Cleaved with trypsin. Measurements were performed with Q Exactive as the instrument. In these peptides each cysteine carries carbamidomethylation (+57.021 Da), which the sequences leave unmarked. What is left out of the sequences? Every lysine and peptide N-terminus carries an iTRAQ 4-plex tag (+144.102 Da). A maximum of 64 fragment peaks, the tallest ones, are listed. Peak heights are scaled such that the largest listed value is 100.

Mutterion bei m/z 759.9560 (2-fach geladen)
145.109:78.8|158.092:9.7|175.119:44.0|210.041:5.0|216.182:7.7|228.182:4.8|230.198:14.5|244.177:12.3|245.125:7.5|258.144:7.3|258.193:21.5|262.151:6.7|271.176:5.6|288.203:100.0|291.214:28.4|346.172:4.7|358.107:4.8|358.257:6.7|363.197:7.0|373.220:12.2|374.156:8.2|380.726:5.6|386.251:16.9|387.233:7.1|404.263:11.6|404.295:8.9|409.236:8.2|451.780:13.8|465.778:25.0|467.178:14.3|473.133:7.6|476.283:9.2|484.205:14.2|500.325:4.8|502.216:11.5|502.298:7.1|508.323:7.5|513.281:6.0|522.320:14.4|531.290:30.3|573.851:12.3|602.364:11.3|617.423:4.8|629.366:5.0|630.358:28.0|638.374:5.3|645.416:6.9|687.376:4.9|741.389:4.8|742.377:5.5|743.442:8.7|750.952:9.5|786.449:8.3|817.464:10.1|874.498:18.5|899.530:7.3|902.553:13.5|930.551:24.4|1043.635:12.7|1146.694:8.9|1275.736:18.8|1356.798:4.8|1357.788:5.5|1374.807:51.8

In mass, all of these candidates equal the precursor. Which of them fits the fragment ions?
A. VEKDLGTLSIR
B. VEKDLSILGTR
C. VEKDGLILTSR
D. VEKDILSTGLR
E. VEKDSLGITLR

C.

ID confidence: firm
Labelled peaks: tag ion = 145.109; y(1)-NH3 = 158.092; y(1) = 175.119; a(1) = 216.182; b(1) = 244.177; y(2)-NH3 = 245.125; y(2) = 262.151; y(3)-NH3 = 346.172; y(3) = 363.197; b(2) = 373.220; b(5)^2 = 409.236; b(6)^2 = 465.778; y(4) = 476.283; b(7)^2 = 522.320; y(9)^2 = 573.851; a(3) = 617.423; y(10)-H2O^2 = 629.366; y(10)^2 = 638.374; b(3) = 645.416; parent-H2O^2 = 750.952; b(5) = 817.464; y(8) = 874.498; a(6) = 902.553; b(6) = 930.551; b(7) = 1043.635; y(9) = 1146.694; y(10) = 1275.736